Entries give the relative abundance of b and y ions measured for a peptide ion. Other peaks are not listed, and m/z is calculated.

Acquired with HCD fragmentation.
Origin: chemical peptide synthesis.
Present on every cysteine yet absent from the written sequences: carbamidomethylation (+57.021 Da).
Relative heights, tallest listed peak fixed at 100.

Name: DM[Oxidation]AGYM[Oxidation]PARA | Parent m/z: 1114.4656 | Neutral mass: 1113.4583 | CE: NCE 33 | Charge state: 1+
Mass | I % | Annotation
246.156 | 20 | y2
334.107 | 14 | b3
391.128 | 26 | b4
414.246 | 100 | y4
554.192 | 15 | b5
701.227 | 15 | b6
724.345 | 14 | y6
852.403 | 25 | y8
999.439 | 59 | y9

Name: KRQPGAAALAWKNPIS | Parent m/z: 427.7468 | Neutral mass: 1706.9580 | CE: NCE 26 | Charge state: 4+
Mass | I % | Annotation
106.050 | 51 | y1
316.187 | 4 | y3
319.690 | 8 | b6^2
355.209 | 18 | b7^2
384.221 | 6 | b11^3
390.727 | 65 | b8^2
408.224 | 6 | y7^2
426.919 | 37 | b12^3
447.269 | 72 | b9^2
464.933 | 100 | b13^3
482.788 | 44 | b10^2
497.284 | 77 | b14^3
527.295 | 6 | y15^3
575.828 | 78 | b11^2
639.875 | 94 | b12^2
696.897 | 34 | b13^2
744.404 | 5 | y6
780.448 | 5 | b8

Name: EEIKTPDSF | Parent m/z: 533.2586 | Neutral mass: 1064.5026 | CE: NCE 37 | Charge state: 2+
Mass | I % | Annotation
166.086 | 100 | y1
253.118 | 36 | y2
259.092 | 22 | b2
368.145 | 2 | y3
372.177 | 2 | b3
465.198 | 41 | y4
500.271 | 2 | b4
566.246 | 14 | y5
601.319 | 7 | b5
694.341 | 18 | y6
698.372 | 1 | b6
807.425 | 7 | y7
813.399 | 2 | b7
900.431 | 1 | b8

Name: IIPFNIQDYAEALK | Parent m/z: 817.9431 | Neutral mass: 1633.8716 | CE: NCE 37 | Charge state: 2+
Mass | I % | Annotation
147.113 | 45 | y1
227.175 | 29 | b2
260.197 | 39 | y2
331.234 | 48 | y3
460.277 | 42 | y4
531.314 | 46 | y5
694.377 | 81 | y6
704.859 | 18 | y12^2
809.404 | 89 | y7
937.463 | 98 | y8
1050.547 | 70 | y9
1164.589 | 100 | y10
1311.658 | 47 | y11
1408.711 | 34 | y12

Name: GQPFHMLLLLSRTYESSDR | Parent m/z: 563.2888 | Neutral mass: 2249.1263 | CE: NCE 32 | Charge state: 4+
Mass | I % | Annotation
175.119 | 25 | y1
186.087 | 58 | b2
377.178 | 2 | y3
405.198 | 1 | y10^3
464.210 | 12 | y4
507.236 | 5 | y8^2
550.752 | 37 | y9^2
567.267 | 2 | b5
593.253 | 4 | y5
607.294 | 78 | y10^2
607.649 | 100 | y15^3
654.336 | 2 | b17^3
656.672 | 19 | y16^3
663.836 | 77 | y11^2
689.023 | 98 | y17^3
720.378 | 51 | y12^2
747.916 | 4 | b13^2
776.920 | 65 | y13^2
811.392 | 6 | b7
842.440 | 91 | y14^2
857.364 | 5 | y7
910.970 | 49 | y15^2
984.504 | 15 | y16^2

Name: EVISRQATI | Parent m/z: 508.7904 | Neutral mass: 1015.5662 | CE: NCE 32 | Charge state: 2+
Mass | I % | Annotation
132.102 | 23 | y1
229.118 | 30 | b2
233.150 | 27 | y2
304.187 | 1 | y3
338.193 | 1 | y6^2
342.202 | 1 | b3
392.719 | 1 | b7^2
394.735 | 3 | y7^2
432.245 | 1 | y4
443.243 | 4 | b8^2
585.336 | 5 | b5
588.346 | 10 | y5
675.378 | 82 | y6
713.394 | 4 | b6
784.431 | 14 | b7
788.462 | 100 | y7
885.479 | 9 | b8
887.531 | 2 | y8

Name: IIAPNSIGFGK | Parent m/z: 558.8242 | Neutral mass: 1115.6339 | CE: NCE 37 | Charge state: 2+
Mass | I % | Annotation
147.113 | 14 | y1
204.134 | 22 | y2
227.175 | 100 | b2
298.213 | 7 | b3
351.203 | 18 | y3
408.224 | 73 | y4
410.222 | 46 | y8^2
445.740 | 3 | y9^2
521.308 | 22 | y5
608.340 | 35 | y6
722.383 | 31 | y7
819.436 | 71 | y8
890.473 | 48 | y9
1003.557 | 5 | y10

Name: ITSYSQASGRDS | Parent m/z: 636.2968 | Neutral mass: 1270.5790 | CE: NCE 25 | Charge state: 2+
Mass | I % | Annotation
215.139 | 36 | b2
221.077 | 1 | y2
302.171 | 7 | b3
360.667 | 1 | y7^2
377.178 | 2 | y3
404.183 | 3 | y8^2
434.199 | 13 | y4
465.234 | 6 | b4
485.715 | 5 | y9^2
521.231 | 32 | y5
526.262 | 3 | b10^2
529.231 | 18 | y10^2
552.266 | 4 | b5
579.755 | 43 | y11^2
583.775 | 6 | b11^2
592.269 | 48 | y6
680.325 | 4 | b6
720.327 | 34 | y7
751.362 | 4 | b7
807.359 | 100 | y8
838.394 | 1 | b8
970.422 | 25 | y9
1051.517 | 1 | b10
1057.454 | 62 | y10
1158.502 | 17 | y11

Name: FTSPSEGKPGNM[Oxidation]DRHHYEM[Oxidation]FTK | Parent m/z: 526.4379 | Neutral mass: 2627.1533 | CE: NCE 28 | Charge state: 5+
Mass | I % | Annotation
147.113 | 20 | y1
248.160 | 5 | y2
249.123 | 65 | b2
422.201 | 7 | y9^3
486.218 | 19 | y7^2
520.240 | 13 | b5
542.264 | 4 | y4
598.928 | 83 | y14^3
598.937 | 83 | b16^3
641.626 | 6 | y15^3
660.633 | 27 | y16^3
671.307 | 10 | y5
703.647 | 22 | y17^3
732.658 | 100 | y18^3
765.009 | 85 | y19^3
834.370 | 8 | y6
897.888 | 28 | y14^2
897.902 | 28 | b16^2

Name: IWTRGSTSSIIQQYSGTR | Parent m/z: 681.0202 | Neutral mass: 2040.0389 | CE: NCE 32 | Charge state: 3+
Mass | I % | Annotation
175.119 | 88 | y1
333.188 | 20 | y3
420.220 | 40 | y4
488.746 | 15 | b9^2
583.283 | 67 | y5
711.342 | 99 | y6
802.421 | 17 | b7
811.420 | 15 | b14^2
839.401 | 100 | y7
871.445 | 13 | y16^2
883.447 | 14 | b16^2
889.453 | 30 | b8
952.485 | 56 | y8
964.485 | 26 | y17^2
976.485 | 67 | b9
1089.569 | 79 | b10
1202.653 | 28 | b11